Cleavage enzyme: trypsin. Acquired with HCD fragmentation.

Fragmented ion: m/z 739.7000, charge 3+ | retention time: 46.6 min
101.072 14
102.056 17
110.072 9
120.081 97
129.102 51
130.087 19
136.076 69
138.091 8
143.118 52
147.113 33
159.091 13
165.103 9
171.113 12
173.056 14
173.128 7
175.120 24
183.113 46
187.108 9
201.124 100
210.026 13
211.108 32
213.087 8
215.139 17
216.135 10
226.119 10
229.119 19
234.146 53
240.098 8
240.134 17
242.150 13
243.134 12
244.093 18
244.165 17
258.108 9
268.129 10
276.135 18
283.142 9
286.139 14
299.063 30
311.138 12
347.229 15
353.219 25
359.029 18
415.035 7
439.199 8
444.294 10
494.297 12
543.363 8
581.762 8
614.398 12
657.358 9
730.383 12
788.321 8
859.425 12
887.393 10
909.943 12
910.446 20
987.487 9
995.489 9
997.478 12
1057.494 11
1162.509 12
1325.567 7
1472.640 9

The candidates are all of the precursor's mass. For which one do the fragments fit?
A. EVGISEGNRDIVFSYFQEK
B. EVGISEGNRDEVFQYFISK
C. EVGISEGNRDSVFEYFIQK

B. Matched b and y ion counts: 5 for A, 9 for B and 6 for C.

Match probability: 99%
Fragment ions: a2 at 201.124; immonium F at 120.081; immonium Y at 136.076; y2 at 234.146; int(GI-CO) at 143.118; y1-H2O at 129.102; y1 at 147.113; b2-H2O at 211.108; y15++ isotope at 910.446; y1-NH3 at 130.087; b2 at 229.119; int(FQ) at 276.135; a1 at 102.056; y3 at 347.229; immonium Q at 101.072; b3 at 286.139; int(GI) at 171.113; int(YF) at 311.138; y4 at 494.297; y15++ at 909.943; b10 at 1057.494; y2-H2O at 216.135; b3-H2O at 268.129; y5 at 657.358; int(YF-CO) at 283.142; int(FQY) at 439.199